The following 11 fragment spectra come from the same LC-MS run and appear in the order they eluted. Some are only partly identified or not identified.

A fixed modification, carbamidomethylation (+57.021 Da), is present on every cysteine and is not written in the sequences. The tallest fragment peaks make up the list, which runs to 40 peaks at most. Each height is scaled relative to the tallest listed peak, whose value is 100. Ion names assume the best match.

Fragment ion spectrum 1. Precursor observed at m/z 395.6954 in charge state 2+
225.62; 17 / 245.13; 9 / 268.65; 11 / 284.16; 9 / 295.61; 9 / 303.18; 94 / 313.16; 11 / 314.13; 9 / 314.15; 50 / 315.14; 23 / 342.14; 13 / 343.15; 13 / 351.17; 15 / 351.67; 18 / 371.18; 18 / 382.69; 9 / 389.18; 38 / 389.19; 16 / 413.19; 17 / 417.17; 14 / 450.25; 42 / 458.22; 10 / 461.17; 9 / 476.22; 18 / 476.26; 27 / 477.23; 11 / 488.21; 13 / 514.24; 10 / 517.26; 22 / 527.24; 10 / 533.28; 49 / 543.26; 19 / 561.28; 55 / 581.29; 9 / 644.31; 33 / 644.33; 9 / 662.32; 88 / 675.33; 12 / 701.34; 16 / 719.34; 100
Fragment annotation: 303.18 is y3; 450.25 is y4; 225.62 is y4^2+; 533.28 is y5; 662.32 is y6; 719.34 is y7; 488.21 is b5; 644.31 is y6-H2O; 701.34 is y7-H2O; 351.17 is y7-H2O^2+; 417.17 is internal GET[-18.0106]F
Likeliest peptide: AGET[-18.0106]FAGR
ID confidence: 0.90
Stretches of unproven order: A6-R8

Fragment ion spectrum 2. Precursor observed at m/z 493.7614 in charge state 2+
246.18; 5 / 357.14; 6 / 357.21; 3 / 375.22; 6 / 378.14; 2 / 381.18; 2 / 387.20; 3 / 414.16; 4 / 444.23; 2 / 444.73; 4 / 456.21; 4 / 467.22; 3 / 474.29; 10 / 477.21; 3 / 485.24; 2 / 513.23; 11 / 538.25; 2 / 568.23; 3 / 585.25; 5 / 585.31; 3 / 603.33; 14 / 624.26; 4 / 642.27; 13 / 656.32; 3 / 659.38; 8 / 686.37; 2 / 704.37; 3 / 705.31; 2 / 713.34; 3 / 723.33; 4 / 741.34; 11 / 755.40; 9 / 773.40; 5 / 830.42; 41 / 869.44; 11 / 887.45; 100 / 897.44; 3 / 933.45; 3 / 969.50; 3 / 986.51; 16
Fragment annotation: 246.18 is y2; 375.22 is y3; 474.29 is y4; 603.33 is y5; 704.37 is y6; 773.40 is y7; 387.20 is y7^2+; 830.42 is y8; 887.45 is y9; 444.23 is y9^2+; 513.23 is b6; 741.34 is b8; 357.21 is y3-H2O; 686.37 is y6-H2O; 755.40 is y7-H2O; 869.44 is y9-H2O; 723.33 is b8-H2O; 485.24 is a6; 713.34 is a8; 986.51 is precursor; 357.14 is internal GS[-18.0106]TE
Likeliest peptide: VGGS[-18.0106]TEVEVK
ID confidence: 0.60
Competing matches: VGGST[-18.0106]EVEVK, probability 0.30
The peaks do not settle the modification site.

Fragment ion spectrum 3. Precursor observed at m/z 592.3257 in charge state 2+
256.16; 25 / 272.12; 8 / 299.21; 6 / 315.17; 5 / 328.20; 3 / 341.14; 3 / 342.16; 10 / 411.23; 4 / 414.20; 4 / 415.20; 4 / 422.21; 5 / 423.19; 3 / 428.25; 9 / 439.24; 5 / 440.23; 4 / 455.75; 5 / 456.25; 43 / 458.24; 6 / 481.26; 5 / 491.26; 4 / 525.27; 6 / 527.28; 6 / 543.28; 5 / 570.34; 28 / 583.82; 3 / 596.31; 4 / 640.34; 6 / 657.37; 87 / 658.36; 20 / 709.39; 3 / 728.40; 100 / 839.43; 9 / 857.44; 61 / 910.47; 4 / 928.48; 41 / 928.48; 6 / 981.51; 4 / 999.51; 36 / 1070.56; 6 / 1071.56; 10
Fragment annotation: 570.34 is y5; 657.37 is y6; 728.40 is y7; 857.44 is y8; 928.48 is y9; 999.51 is y10; 1070.56 is y11; 256.16 is b3; 456.25 is b5; 527.28 is b6; 439.24 is y4-H2O; 440.23 is y4-NH3; 640.34 is y6-NH3; 839.43 is y8-H2O; 910.47 is y9-H2O; 455.75 is y9-H2O^2+; 981.51 is y10-H2O; 491.26 is y10-H2O^2+; 596.31 is b7-H2O; 709.39 is b8-H2O; 428.25 is a5; 583.82 is precursor-NH3^2+; 272.12 is internal AAE
Likeliest peptide: LAAAEASIQT[-18.0106]AR
ID confidence: 0.85
Stretches of unproven order: I8-R12

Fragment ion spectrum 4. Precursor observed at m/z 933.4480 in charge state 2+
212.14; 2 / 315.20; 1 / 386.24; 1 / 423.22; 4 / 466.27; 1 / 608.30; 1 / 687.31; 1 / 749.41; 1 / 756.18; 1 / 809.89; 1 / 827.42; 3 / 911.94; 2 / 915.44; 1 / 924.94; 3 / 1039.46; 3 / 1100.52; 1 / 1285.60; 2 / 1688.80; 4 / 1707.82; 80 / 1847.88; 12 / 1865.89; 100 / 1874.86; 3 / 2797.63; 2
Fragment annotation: 315.20 is y3; 386.24 is y4; 827.42 is y9; 1100.52 is y12; 1285.60 is y14; 1707.82 is y18; 466.27 is b5; 1039.46 is b11; 924.94 is precursor-NH3^2+; 1865.89 is precursor; 423.22 is internal PPLN[+0.9840]; 608.30 is internal PPLN[+0.9840]GQ
Likeliest peptide: GTPPLN[+0.9840]GQSADGPTADAPAK
ID confidence: 0.90
Stretches of unproven order: G1-T2, P3-L5, G7-Q8, S9-D11, G12-D16, P18-K20

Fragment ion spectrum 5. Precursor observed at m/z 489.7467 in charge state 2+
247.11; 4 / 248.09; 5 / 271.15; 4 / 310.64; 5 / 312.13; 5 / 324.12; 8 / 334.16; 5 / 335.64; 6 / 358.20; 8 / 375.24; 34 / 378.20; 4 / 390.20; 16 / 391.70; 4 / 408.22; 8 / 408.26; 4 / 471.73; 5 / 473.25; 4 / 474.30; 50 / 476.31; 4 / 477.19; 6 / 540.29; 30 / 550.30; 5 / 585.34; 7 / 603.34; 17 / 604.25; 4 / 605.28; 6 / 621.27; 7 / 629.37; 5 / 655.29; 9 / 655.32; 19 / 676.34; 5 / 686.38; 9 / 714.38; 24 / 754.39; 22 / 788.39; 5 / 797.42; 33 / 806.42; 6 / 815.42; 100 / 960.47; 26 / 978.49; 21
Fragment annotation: 375.24 is y3; 474.30 is y4; 603.34 is y5; 686.38 is y6; 815.42 is y7; 408.22 is y7^2+; 585.34 is y5-H2O; 797.42 is y7-H2O; 978.49 is precursor
Likeliest peptide: YET[-18.0106]EVSLR
ID confidence: 0.75
Competing matches: YE[-18.0106]TEVSLR, probability 0.10
The peaks do not settle the modification site.

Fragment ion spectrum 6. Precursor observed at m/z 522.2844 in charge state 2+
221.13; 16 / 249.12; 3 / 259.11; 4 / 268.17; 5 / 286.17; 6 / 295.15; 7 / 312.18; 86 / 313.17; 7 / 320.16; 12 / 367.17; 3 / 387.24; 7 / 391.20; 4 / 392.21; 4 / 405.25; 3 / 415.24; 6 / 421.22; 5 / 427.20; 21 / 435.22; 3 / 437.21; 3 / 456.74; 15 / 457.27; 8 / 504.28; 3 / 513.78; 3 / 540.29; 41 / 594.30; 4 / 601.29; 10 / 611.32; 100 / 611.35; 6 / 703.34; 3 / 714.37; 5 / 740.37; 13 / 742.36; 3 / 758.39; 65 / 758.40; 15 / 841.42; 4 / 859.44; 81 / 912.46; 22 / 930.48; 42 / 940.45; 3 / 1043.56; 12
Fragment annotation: 312.18 is y2; 427.20 is y3; 540.29 is y4; 611.32 is y5; 758.39 is y6; 859.44 is y7; 930.48 is y8; 286.17 is b3; 504.28 is b5; 295.15 is y2-NH3; 594.30 is y5-NH3; 740.37 is y6-H2O; 841.42 is y7-H2O; 421.22 is y7-H2O^2+; 912.46 is y8-H2O; 456.74 is y8-H2O^2+; 268.17 is b3-H2O; 415.24 is b4-H2O; 714.37 is b7-H2O; 1043.56 is precursor; 221.13 is internal TF-CO; 249.12 is internal TF; 320.16 is internal ATF; 391.20 is internal ATFA; 437.21 is internal AIDH
Likeliest peptide: IATFAIDHR
ID confidence: 0.99
Stretches of unproven order: H8-R9

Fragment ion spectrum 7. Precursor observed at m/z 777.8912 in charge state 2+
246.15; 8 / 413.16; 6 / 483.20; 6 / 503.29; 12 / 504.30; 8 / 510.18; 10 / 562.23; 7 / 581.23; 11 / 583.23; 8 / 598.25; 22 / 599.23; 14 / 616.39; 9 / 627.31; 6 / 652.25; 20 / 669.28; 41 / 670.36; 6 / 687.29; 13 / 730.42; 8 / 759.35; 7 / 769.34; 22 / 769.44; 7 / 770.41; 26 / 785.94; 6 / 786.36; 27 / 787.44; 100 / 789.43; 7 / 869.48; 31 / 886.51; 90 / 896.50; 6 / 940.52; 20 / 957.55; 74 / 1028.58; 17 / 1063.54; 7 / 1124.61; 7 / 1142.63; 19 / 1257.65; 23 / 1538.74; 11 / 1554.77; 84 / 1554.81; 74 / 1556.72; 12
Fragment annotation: 246.15 is y2; 503.29 is y5; 616.39 is y6; 730.42 is y7; 787.44 is y8; 886.51 is y9; 957.55 is y10; 1028.58 is y11; 1142.63 is y12; 1257.65 is y13; 413.16 is b4; 598.25 is b6; 669.28 is b7; 769.44 is y8-H2O; 770.41 is y8-NH3; 869.48 is y9-NH3; 940.52 is y10-NH3; 1124.61 is y12-H2O; 670.36 is y14-NH3^2+; 510.18 is b5-NH3; 652.25 is b7-NH3
Likeliest peptide: S[-18.0106]EVDNAAVGNLSGIAR
ID confidence: 0.55
Competing matches: SE[-18.0106]VDNAAVGNLSGIAR, probability 0.30
The peaks do not settle the modification site.

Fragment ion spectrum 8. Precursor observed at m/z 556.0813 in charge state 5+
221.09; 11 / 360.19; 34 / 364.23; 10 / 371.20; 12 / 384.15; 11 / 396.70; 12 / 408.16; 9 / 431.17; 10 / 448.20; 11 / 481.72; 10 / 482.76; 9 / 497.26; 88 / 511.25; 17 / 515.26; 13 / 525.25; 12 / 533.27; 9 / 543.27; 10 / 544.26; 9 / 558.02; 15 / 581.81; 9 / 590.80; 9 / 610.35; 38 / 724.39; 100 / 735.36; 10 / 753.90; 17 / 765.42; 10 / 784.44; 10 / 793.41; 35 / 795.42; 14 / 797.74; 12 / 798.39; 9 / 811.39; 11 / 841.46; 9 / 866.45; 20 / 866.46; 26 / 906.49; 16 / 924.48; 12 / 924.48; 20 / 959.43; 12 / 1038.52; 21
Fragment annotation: 360.19 is y3; 497.26 is y4; 610.35 is y5; 724.39 is y6; 795.42 is y7; 866.46 is y8; 1038.52 is y10; 590.80 is b11^2+; 511.25 is y10-NH3^2+; 364.23 is internal LLH
Likeliest peptide: MAGKPACTLLHLGPGYAN[+0.9840]GAANLHNAR
ID confidence: 0.70

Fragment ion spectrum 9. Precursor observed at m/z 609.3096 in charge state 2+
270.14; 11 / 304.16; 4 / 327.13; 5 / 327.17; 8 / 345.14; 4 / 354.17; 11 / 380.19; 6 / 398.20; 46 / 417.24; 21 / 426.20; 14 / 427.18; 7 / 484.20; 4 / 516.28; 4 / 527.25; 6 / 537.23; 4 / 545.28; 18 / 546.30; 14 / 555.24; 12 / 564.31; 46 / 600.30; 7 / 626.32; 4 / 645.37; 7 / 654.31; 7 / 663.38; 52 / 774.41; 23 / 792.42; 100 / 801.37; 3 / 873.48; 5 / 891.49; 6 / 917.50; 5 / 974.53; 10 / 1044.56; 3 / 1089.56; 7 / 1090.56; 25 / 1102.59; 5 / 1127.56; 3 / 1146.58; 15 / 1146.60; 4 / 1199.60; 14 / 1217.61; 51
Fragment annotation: 304.16 is y2; 417.24 is y3; 564.31 is y4; 663.38 is y5; 792.42 is y6; 891.49 is y7; 974.53 is y8; 1089.56 is y9; 545.28 is y9^2+; 1146.58 is y10; 327.13 is b4; 426.20 is b5; 555.24 is b6; 654.31 is b7; 801.37 is b8; 546.30 is y4-H2O; 645.37 is y5-H2O; 774.41 is y6-H2O; 873.48 is y7-H2O; 537.23 is b6-H2O; 398.20 is a5; 527.25 is a6; 600.30 is precursor-H2O^2+; 1217.61 is precursor; 427.18 is internal DT[-18.0106]VE
Likeliest peptide: AGDT[-18.0106]VEVFLER
ID confidence: 0.70
Competing matches: AGDTVE[-18.0106]VFLER, probability 0.10
The peaks do not settle the modification site.

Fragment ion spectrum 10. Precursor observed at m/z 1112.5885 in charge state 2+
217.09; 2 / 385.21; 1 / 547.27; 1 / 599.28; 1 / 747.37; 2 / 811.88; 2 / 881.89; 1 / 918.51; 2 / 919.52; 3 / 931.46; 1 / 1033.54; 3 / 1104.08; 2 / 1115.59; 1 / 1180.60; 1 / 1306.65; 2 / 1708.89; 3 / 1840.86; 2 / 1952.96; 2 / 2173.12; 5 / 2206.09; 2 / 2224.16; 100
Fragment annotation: 918.51 is y9; 1033.54 is y10; 1180.60 is y11; 1708.89 is y17; 931.46 is b10; 1306.65 is b13; 2224.16 is precursor
Likeliest peptide: LSVTDGGVTTLFN[+0.9840]GTGRPGVFK
ID confidence: 0.60

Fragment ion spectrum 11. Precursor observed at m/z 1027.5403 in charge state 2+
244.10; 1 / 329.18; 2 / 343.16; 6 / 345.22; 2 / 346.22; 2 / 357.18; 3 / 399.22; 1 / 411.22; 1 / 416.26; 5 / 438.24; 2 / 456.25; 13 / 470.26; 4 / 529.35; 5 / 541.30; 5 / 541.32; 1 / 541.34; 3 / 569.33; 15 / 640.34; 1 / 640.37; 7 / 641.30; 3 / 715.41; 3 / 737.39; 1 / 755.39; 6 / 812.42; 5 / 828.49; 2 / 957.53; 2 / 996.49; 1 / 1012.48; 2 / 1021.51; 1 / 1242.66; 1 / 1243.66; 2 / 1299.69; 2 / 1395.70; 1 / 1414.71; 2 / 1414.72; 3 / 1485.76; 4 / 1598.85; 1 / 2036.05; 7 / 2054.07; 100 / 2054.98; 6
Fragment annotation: 345.22 is y3; 416.26 is y4; 529.35 is y5; 715.41 is y7; 828.49 is y8; 957.53 is y9; 1242.66 is y12; 1299.69 is y13; 1414.72 is y14; 1485.76 is y15; 1598.85 is y16; 343.16 is b4; 456.25 is b5; 569.33 is b6; 640.37 is b7; 755.39 is b8; 812.42 is b9; 996.49 is b11; 438.24 is b5-H2O; 737.39 is b8-H2O; 541.34 is a6; 2054.07 is precursor; 357.18 is internal AGDI; 1243.66 is y12 iso1
Likeliest peptide: VAGDIIADGPSTELGELALGR
ID confidence: 0.99
Stretches of unproven order: V1-D4, P10-S11, G15-E16, L19-R21

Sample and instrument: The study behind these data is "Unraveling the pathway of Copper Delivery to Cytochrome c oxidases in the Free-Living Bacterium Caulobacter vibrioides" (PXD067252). organism=Caulobacter vibrioides NA1000. Proteins were subjected to digestion with trypsin. The peptides were measured on timsTOF Pro.